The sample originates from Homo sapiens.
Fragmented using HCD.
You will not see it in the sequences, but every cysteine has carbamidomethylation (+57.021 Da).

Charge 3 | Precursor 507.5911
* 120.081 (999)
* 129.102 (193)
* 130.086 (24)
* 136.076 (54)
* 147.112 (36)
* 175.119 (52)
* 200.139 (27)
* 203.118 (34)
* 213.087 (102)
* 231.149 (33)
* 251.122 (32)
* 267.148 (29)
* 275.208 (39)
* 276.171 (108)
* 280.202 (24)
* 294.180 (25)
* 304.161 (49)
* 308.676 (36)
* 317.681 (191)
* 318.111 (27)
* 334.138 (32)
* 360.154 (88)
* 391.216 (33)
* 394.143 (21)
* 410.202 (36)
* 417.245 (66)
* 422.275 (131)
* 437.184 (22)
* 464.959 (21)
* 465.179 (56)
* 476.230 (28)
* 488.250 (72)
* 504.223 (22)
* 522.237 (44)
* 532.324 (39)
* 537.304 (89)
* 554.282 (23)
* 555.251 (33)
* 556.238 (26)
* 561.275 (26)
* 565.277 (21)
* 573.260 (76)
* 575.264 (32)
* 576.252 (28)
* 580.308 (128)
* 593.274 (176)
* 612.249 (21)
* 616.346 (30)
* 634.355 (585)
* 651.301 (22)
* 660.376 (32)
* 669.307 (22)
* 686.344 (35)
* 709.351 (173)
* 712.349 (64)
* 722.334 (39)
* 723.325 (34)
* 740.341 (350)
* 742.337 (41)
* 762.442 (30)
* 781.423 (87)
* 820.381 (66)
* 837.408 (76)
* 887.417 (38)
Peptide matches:
- KFMDAFFPDFKK	very high, 99%
Modifications: none
Formula: C75H105N15O17S
Mass error: -1.2 ppm
Taxon: Homo sapiens
Observed mass: 1519.751 Da
Order taken from the database: K1-F2, M3-D4
Fragment matches: immonium F (120.081), y5 (634.355), b6 (740.341), y1-H2O (129.102), y5(2+) (317.681), b5 (593.274), y3 (422.275), b2 (276.171), internal PD (213.087), y4 (537.304), internal FPD (360.154), y6 (781.423), internal PDFK (488.250), a6 (712.349), internal FMDA (465.179), b4 (522.237), b6-H2O (722.334), y2 (275.208), b7 (887.417), y5-H2O(2+) (308.676), y1 (147.112), y6(2+) (391.216), b5-H2O (575.264), internal DAF (334.138), y5-H2O (616.346), b5-NH3 (576.252), internal MDA (318.111), y1-NH3 (130.086), b4-H2O (504.223), internal FMD (394.143), a5 (565.277)